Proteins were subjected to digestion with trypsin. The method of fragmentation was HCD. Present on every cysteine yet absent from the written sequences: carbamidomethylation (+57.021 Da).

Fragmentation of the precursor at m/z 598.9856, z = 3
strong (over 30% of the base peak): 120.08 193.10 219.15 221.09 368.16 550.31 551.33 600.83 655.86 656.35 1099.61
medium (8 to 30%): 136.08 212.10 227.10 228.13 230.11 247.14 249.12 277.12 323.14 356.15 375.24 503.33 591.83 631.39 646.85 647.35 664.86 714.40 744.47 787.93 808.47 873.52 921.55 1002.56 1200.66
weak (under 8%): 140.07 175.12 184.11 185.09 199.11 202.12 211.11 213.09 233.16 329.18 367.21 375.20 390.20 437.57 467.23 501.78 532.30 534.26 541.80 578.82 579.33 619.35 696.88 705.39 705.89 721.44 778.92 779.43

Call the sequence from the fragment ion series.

Converting the precursor at m/z 598.9856 (3+) to neutral mass gives 1793.935 Da.

The y ions, taken from the C-terminus, build up from water plus a proton (19.018):
y1 175.12: +156.10 = R
y(n) 503.33: +328.21 = a gap, left open
y(n) 631.39: +128.06 = Q
y(n) 744.47: +113.08 = L/I
y(n) 873.52: +129.05 = E
y(n) 1002.56: +129.04 = E
y(n) 1099.61: +97.05 = P
y(n) 1200.66: +101.05 = T
The last y ion falls 594.28 short of MH+, which corresponds to a gap, left open

b ions, from the N-terminus, starting at a proton (1.007):
b2 221.09: +220.08 = a mass that would fit G + Y
b3 368.16: +147.07 = F
b4 467.23: +99.07 = V

Across the two ladders, b 467.23 to the complement of y 1200.66: 128.06 = Q

Together the steps give [gap 220.08]FVQTPEELQ[gap 328.21]R, with each open stretch written as its mass. Any L could be I.

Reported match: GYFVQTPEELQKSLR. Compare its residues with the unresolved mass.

The gap of 220.08 is GY, calculated 220.085.
The gap of 328.21 is KSL, calculated 328.211.
Whole peptide: calculated 1793.931 Da, measured 1793.935.

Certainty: confident, 99%
Peak labels:
mz,ion
120.08,immonium F
136.08,immonium Y
175.12,y1
193.10,a2
199.11,int. TP
202.12,int. QT-CO
212.10,int. QT-H2O
219.15,int. FV-CO
221.09,b2
227.10,int. PE
228.13,int. VQ
230.11,int. QT
247.14,int. FV
329.18,int. VQT
356.15,int. PEE
368.16,b3
375.20,int. FVQ
467.23,b4
501.78,y8++
503.33,y4
541.80,y9-NH3++
550.31,y9++
591.83,y10-H2O++
600.83,y10++
631.39,y5
655.86,y11-H2O++
656.35,y11-NH3++
664.86,y11++
705.39,y12-H2O++
705.89,y12-H2O++ iso1
714.40,y12++
744.47,y6
778.92,y13-H2O++
787.93,y13++
873.52,y7
1002.56,y8
1099.61,y9
1200.66,y10